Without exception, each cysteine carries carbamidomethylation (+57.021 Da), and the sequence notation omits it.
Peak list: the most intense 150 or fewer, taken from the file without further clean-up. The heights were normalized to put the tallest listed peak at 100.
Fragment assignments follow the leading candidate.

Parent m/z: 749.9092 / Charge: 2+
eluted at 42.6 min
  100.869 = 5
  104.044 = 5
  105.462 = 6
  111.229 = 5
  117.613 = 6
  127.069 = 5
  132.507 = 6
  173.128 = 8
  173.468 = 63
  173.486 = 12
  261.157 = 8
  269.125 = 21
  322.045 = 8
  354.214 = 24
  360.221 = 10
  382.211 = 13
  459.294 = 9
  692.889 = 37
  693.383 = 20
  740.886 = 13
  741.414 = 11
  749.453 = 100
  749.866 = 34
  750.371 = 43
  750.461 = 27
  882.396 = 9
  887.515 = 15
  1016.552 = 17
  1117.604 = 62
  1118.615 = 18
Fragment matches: 261.157 -> y2; 360.221 -> y3; 459.294 -> y4; 887.515 -> y8; 1016.552 -> y9; 1117.604 -> y10; 692.889 -> y13^2+; 269.125 -> b4; 382.211 -> b5; 354.214 -> a5; 1118.615 -> y10 13C
Ranked matches:
* GGPGITESDLLVVNK (99%)
Formula: C65H111N17O23; Calculated mass: 1497.8039 Da; Explained intensity: 37%; Bonds covered: 8 of 14; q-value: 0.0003; Protein match: Urease accessory protein UREG (ure7, B6K7G8); Location: 217-231; Neutral mass: 1497.804 Da

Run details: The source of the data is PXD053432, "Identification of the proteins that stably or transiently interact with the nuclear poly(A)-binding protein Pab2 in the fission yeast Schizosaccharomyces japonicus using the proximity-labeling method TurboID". organism=Schizosaccharomyces japonicus. The proteins underwent trypsin digestion. Spectra from Orbitrap Fusion, fragmentation method HCD.